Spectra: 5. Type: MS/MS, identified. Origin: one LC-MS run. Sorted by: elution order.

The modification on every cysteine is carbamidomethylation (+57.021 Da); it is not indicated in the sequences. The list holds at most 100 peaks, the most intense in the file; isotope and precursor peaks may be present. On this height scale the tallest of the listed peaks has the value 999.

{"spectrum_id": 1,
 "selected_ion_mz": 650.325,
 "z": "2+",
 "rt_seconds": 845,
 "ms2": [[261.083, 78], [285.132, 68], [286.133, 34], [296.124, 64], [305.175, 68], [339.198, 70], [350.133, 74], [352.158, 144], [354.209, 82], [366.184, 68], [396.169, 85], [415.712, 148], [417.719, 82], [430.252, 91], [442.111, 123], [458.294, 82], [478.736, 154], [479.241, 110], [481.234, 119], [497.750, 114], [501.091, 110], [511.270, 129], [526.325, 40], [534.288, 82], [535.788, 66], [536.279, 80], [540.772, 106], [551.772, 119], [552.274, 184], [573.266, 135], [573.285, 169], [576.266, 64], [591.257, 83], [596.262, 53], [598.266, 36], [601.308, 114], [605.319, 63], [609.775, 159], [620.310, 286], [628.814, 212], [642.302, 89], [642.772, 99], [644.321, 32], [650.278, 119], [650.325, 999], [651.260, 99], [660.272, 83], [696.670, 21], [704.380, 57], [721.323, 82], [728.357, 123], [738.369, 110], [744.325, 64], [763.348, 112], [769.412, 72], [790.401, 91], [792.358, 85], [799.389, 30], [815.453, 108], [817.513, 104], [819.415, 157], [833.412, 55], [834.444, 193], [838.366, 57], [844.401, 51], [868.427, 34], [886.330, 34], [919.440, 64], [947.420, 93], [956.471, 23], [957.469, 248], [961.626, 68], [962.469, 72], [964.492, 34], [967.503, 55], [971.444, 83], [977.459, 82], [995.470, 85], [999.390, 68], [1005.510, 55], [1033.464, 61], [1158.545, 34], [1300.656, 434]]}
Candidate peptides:
  TELHDVATQASK (0.90)
Interpreted peaks: 305.175 -> y3; 478.736 -> y9^2; 479.241 -> y9^2 13C; 481.234 -> b4; 534.288 -> y5; 596.262 -> b5; 605.319 -> y6; 650.325 -> prec^2; 704.380 -> y7; 819.415 -> y8; 956.471 -> y9; 977.459 -> b9-18; 995.470 -> b9

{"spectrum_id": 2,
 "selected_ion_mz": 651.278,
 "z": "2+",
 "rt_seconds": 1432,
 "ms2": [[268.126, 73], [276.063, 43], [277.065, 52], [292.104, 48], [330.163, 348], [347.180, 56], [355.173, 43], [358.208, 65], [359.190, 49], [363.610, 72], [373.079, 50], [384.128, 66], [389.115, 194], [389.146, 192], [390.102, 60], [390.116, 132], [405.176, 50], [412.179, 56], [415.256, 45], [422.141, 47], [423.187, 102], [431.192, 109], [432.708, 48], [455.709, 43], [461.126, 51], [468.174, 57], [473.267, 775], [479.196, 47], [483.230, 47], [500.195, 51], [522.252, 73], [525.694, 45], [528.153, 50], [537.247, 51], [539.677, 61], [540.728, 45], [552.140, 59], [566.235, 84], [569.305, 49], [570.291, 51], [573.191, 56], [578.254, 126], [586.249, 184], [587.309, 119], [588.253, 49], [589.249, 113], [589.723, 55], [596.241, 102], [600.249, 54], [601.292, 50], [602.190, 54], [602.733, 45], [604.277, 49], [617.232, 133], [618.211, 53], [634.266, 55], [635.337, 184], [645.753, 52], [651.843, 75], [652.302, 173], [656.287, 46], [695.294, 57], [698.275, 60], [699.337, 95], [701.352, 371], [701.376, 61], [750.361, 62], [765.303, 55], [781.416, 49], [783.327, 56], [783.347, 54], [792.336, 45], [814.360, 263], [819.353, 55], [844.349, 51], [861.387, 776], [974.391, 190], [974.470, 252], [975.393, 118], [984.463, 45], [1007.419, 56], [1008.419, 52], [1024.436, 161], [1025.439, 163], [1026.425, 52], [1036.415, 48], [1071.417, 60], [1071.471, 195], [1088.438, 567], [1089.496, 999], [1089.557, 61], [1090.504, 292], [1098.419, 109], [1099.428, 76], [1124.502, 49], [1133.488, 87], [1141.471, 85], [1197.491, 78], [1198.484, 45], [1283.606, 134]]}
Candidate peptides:
  NVNCDLYEM(ox)K (0.90)
Interpreted peaks: 359.190 -> y3-64; 405.176 -> y3-18; 423.187 -> y3; 522.252 -> y4-64; 586.249 -> y4; 635.337 -> y5-64; 698.275 -> b6-18; 699.337 -> y5; 750.361 -> y6-64; 814.360 -> y6; 974.391 -> y7; 975.393 -> y7 13C; 1024.436 -> y8-64; 1025.439 -> y8-64 13C; 1071.417 -> y8-17; 1088.438 -> y8

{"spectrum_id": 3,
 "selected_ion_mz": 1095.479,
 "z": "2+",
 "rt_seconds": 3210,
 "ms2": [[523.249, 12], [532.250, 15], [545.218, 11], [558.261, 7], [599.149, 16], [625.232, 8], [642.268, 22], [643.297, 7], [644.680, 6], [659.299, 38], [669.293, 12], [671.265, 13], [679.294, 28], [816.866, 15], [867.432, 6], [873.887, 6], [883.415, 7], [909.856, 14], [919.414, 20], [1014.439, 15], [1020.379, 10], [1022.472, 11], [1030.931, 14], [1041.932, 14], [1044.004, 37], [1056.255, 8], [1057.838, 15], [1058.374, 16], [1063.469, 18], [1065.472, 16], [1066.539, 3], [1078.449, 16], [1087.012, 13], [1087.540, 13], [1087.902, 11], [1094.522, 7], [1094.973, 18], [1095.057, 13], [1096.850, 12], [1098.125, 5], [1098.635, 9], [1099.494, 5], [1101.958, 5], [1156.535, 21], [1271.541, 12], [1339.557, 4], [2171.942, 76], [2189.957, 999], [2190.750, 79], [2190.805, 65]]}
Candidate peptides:
  DTNLNTPYDYNSIM(ox)HYGR (0.90)
Interpreted peaks: 558.261 -> b5; 642.268 -> b6-17; 659.299 -> b6; 679.294 -> y5; 816.866 -> y13^2; 873.887 -> y14^2; 919.414 -> b8; 1156.535 -> y9; 1271.541 -> y10; 2189.957 -> prec

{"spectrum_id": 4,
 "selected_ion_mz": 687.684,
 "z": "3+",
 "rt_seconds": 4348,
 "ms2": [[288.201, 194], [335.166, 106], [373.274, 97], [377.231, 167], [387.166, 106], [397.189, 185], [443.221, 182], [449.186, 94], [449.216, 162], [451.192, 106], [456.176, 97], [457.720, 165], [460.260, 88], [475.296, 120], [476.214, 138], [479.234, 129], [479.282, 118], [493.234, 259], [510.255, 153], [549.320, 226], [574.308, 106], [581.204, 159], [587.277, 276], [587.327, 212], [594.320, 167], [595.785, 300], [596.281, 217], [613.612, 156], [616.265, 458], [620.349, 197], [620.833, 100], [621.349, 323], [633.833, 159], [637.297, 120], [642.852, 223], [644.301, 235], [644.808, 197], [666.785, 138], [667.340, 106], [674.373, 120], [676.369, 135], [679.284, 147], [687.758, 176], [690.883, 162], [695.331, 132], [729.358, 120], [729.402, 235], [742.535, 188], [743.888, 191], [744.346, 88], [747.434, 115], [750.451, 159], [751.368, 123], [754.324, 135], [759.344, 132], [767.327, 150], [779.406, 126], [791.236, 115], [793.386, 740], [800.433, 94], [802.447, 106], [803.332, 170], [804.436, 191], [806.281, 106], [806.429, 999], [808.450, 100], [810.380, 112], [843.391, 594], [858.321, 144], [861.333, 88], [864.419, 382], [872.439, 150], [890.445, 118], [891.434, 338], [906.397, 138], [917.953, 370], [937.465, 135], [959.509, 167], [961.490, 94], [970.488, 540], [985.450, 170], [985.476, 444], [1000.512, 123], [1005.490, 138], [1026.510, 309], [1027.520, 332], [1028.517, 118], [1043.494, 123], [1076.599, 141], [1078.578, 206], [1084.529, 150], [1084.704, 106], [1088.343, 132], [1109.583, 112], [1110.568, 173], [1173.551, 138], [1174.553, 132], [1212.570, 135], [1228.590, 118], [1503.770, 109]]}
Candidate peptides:
  DRGATDINAAVLAGVDM(ox)ISR (0.90)
Interpreted peaks: 397.189 -> y7^2; 457.720 -> b9^2; 493.234 -> b10^2; 574.308 -> y11^2; 616.265 -> b6; 637.297 -> y5; 729.358 -> b7; 793.386 -> y7; 843.391 -> b8; 864.419 -> y8; 891.434 -> b18-18^2; 959.509 -> y9-18; 985.476 -> b10; 1084.529 -> b11
Likely also present: TVM(ox)GYWANFIR [z=2] - 288.201 -> y2; 620.349 -> y5; 754.324 -> b6; 806.429 -> y6; 1026.510 -> y8; 1173.551 -> y9

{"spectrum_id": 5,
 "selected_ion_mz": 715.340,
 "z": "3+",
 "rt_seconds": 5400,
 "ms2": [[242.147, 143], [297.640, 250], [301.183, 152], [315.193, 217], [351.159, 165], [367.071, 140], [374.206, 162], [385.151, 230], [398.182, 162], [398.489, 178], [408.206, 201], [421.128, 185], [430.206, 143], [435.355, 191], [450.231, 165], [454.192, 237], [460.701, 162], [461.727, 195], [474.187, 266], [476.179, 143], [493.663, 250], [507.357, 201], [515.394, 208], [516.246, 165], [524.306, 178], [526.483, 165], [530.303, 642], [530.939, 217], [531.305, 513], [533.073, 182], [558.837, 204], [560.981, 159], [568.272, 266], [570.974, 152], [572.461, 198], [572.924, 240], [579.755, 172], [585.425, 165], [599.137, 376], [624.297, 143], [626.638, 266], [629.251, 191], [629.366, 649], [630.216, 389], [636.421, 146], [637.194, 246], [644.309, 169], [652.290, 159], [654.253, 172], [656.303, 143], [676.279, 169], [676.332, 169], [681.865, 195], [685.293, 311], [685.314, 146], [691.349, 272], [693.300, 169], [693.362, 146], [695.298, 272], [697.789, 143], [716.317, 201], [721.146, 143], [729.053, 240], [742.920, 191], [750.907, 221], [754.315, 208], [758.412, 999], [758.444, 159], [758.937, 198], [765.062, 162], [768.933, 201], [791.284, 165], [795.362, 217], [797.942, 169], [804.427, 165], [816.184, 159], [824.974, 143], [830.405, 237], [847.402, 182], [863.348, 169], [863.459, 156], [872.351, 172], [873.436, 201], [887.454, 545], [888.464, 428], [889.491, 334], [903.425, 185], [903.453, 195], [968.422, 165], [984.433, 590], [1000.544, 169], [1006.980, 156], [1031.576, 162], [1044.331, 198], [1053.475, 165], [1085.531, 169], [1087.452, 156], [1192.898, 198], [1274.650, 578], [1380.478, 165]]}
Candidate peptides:
  ADPEGCIQLCLEEVANGLR (0.90)
Interpreted peaks: 315.193 -> y6^2; 530.303 -> y5; 629.366 -> y6; 630.216 -> b6; 758.412 -> y7; 887.454 -> y8; 888.464 -> y8 13C; 984.433 -> b9; 1000.544 -> y9

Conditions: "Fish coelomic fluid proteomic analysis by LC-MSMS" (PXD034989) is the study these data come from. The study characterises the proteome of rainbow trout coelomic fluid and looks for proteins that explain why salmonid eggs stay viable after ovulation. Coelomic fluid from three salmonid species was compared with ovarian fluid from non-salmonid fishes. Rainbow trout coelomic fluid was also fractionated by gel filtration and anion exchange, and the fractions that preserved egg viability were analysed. Digest: trypsin. Spectra from timsTOF Pro.